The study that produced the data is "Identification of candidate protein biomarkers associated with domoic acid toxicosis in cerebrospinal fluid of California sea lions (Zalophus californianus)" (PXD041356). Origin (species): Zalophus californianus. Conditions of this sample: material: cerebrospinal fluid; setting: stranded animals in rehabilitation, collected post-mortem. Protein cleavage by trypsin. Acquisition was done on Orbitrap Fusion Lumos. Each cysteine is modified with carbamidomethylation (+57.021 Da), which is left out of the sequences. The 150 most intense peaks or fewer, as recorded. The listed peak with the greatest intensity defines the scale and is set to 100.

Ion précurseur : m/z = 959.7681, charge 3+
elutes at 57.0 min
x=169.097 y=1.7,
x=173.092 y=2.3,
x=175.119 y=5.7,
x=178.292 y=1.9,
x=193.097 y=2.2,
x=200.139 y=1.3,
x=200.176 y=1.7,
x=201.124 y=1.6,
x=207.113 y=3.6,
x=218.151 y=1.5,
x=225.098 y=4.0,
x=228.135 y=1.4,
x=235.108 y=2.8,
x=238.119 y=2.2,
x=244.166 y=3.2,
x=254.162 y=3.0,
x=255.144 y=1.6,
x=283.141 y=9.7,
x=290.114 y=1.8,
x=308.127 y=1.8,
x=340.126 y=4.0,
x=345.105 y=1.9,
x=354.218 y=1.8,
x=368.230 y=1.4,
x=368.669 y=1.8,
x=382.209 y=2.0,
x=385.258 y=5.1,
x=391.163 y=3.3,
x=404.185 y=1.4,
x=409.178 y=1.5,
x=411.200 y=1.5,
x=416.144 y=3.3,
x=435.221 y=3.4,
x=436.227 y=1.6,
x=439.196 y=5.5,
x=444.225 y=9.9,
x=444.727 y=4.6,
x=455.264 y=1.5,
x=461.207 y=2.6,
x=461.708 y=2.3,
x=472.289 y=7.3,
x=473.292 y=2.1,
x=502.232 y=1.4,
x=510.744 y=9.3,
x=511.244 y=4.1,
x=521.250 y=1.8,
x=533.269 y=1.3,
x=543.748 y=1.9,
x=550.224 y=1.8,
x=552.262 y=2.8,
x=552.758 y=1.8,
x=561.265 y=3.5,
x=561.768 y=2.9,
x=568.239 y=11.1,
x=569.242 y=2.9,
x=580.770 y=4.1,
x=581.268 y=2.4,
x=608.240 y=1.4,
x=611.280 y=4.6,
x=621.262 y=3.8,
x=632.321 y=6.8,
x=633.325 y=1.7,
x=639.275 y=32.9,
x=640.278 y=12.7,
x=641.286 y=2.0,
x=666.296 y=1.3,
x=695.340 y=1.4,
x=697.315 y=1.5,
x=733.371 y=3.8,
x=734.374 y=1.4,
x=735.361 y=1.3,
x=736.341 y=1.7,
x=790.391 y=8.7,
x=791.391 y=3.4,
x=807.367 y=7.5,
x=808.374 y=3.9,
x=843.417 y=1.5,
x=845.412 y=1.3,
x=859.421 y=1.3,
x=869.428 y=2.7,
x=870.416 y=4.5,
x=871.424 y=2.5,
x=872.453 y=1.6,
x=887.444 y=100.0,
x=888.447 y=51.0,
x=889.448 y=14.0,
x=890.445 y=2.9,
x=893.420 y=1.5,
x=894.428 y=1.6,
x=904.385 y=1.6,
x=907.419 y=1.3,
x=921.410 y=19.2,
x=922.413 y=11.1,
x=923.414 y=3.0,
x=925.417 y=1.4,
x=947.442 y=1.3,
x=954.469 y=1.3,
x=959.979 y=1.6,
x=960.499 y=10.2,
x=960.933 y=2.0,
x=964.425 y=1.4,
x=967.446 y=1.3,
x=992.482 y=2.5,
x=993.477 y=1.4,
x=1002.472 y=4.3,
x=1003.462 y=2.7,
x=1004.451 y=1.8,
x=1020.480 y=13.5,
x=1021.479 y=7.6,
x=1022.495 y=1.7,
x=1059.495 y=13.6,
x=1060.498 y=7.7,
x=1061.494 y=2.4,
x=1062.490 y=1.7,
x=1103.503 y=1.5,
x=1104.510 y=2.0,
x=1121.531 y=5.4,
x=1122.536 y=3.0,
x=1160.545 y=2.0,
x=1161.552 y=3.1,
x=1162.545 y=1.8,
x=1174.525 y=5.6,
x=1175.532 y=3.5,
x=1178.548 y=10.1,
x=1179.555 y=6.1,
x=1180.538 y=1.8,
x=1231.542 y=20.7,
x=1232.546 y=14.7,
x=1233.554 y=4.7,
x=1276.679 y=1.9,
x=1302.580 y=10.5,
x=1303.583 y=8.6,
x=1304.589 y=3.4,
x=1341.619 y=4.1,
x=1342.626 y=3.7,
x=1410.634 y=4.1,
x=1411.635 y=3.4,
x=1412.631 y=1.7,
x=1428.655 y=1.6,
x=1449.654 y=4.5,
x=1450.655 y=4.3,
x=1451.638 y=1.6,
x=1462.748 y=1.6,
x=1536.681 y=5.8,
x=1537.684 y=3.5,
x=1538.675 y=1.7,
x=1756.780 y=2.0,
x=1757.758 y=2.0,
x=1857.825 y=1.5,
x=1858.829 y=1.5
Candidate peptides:
* HSDVEAPANVTGYSFAGDGDPGTCSPLR - 99%
PTMs: only the fixed ones
Calculated monoisotopic mass: 2876.2672 Da
Mass error: +5.3 ppm
Protein match: Alpha-adducin (ADD1, A0A6J2DE88)
Measured neutral mass: 2876.282 Da
Order not shown by the fragments: H1-S2, P26-L27
Peaks accounted for:
- internal AP, 169.097
- y1, 175.119
- internal VT, 201.124
- internal SF-CO, 207.113
- b2, 225.098
- y4-NH3++, 228.135
- internal SF, 235.108
- internal PAN, 283.141
- internal GYS-H2O, 290.114
- internal GYS, 308.127
- b3, 340.126
- internal GDGD, 345.105
- y3-NH3, 368.230
- b7++, 368.669
- internal PANV, 382.209
- y3, 385.258
- internal FAGD, 391.163
- b8++, 404.185
- a4, 411.200
- y8-H2O++, 435.221
- b4, 439.196
- y8++, 444.225
- y8++ isotope, 444.727
- y4-NH3, 455.264
- b9++, 461.207
- b9++ isotope, 461.708
- y4, 472.289
- y4 isotope, 473.292
- b10-NH3++, 502.232
- b10++, 510.744
- b10++ isotope, 511.244
- y10-H2O++, 521.250
- b5-H2O, 550.224
- b11-H2O++, 552.262
- b11++, 561.265
- b11++ isotope, 561.768
- b5, 568.239
- b5 isotope, 569.242
- b12-H2O++, 580.770
- b12-H2O++ isotope, 581.268
- a6, 611.280
- b6-H2O, 621.262
- y5, 632.321
- y5 isotope, 633.325
- b6, 639.275
- b6 isotope, 640.278
- b6 2nd isotope, 641.286
- y6, 733.371
- y6 isotope, 734.374
- y7, 790.391
- y7 isotope, 791.391
- b8, 807.367
- b8 isotope, 808.374
- y8-H2O, 869.428
- y8-NH3, 870.416
- y8-NH3 isotope, 871.424
- y8, 887.444
- y8 isotope, 888.447
- y8 2nd isotope, 889.448
- y8 3rd isotope, 890.445
- a9, 893.420
- a9 isotope, 894.428
- b9-NH3, 904.385
- b9, 921.410
- b9 isotope, 922.413
- b9 2nd isotope, 923.414
- a10, 992.482
- a10 isotope, 993.477
- y9, 1002.472
- b10-NH3, 1003.462
- b10, 1020.480
- b10 isotope, 1021.479
- y10, 1059.495
- y10 isotope, 1060.498
- y10 2nd isotope, 1061.494
- y10 3rd isotope, 1062.490
- b11-NH3, 1104.510
- b11, 1121.531
- b11 isotope, 1122.536
- b12-H2O, 1160.545
- y11, 1174.525
- y11 isotope, 1175.532
- b12, 1178.548
- b12 isotope, 1179.555
- y12, 1231.542
- y12 isotope, 1232.546
- y12 2nd isotope, 1233.554
- y13, 1302.580
- y13 isotope, 1303.583
- y13 2nd isotope, 1304.589
- b13, 1341.619
- b13 isotope, 1342.626
- b14-H2O, 1410.634
- b14-H2O isotope, 1411.635
- b14-H2O 2nd isotope, 1412.631
- b14, 1428.655
- y14, 1449.654
- y14 isotope, 1450.655
- y15, 1536.681
- y15 isotope, 1537.684
- y15 2nd isotope, 1538.675
- y17, 1756.780
- y18, 1857.825
- y18 isotope, 1858.829